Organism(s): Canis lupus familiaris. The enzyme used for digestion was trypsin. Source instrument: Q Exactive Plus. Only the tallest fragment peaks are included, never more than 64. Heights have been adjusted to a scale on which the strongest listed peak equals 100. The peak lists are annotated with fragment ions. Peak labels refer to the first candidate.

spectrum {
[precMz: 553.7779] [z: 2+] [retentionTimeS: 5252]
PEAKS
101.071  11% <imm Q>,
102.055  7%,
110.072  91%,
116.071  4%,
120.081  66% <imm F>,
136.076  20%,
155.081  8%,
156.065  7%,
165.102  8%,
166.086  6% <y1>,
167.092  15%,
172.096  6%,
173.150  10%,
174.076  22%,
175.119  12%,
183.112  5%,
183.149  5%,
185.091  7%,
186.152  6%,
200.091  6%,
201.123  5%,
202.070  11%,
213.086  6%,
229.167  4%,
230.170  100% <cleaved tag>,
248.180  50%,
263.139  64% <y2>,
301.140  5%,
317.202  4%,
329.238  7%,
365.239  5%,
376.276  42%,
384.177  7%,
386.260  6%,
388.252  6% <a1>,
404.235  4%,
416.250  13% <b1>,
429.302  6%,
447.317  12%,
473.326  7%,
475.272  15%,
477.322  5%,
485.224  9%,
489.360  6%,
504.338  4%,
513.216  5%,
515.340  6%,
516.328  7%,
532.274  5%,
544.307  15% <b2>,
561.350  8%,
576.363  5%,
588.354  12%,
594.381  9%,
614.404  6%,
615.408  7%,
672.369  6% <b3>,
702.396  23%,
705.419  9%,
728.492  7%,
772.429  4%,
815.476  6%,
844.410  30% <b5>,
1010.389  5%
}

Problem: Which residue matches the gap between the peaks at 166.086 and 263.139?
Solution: The observed gap, 97.053, agrees with the residue mass of proline (P), 97.053.

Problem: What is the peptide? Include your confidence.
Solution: [TMT6plex]-WQQGDPF
How sure: 0.95